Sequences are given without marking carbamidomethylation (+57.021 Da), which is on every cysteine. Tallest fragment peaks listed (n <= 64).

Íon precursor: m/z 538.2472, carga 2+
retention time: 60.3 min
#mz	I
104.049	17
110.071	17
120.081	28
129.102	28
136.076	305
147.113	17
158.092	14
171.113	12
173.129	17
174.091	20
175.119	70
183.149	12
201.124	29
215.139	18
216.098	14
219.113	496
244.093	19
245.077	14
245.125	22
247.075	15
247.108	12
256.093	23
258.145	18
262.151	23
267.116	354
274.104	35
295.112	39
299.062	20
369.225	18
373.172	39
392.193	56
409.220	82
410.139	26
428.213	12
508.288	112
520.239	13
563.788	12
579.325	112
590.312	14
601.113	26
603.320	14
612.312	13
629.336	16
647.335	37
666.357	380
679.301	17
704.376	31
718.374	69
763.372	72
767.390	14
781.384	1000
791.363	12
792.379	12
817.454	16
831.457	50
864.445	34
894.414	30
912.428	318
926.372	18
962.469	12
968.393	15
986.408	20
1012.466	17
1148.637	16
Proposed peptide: YMDSAVFSR (very high)
Formula: C47H70N12O15S
Calculated monoisotopic mass: 1074.4804 Da
Error: -0.5 ppm
Share of listed intensity explained: 71%
Protein: Tyrosinase copper-binding domain-containing protein (g.24547, A0A1B6ERM2)
Residues whose order the peaks leave open: none
Peak assignments:
y1+ 175.119
y2+ 262.151
y3+ 409.220
y4+ 508.288
y5+ 579.325
y6+ 666.357
y7+ 781.384
y8+ 912.428
b2+ 295.112
b3+ 410.139
y1-NH3+ 158.092
y2-NH3+ 245.125
y3-NH3+ 392.193
y7-H2O+ 763.372
y8-H2O+ 894.414
a2+ 267.116
int(AV) 171.113
int(MD) 247.075
int(DSA-H2O) 256.093
int(SAV) 258.145
int(DSA) 274.104
int(DSAV) 373.172
immonium F 120.081
immonium Y 136.076

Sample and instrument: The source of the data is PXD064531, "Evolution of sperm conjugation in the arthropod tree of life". Spermatostyles microdissected from seminal vesicles, sperm removed, solubilised in Laemmli buffer, separated by SDS-PAGE into 4 slices, in-gel trypsin digestion; nanoLC C18 90 min gradient on Orbitrap Fusion Lumos, data-dependent top-20 CID MS/MS. Recorded for this sample: organism: Cuerna striata; material: spermatostyles (pooled from several males); extract: SDS-PAGE gel slice, in-gel tryptic digest; fraction: gel slice 3. Digest: trypsin. Recorded on Orbitrap Fusion Lumos.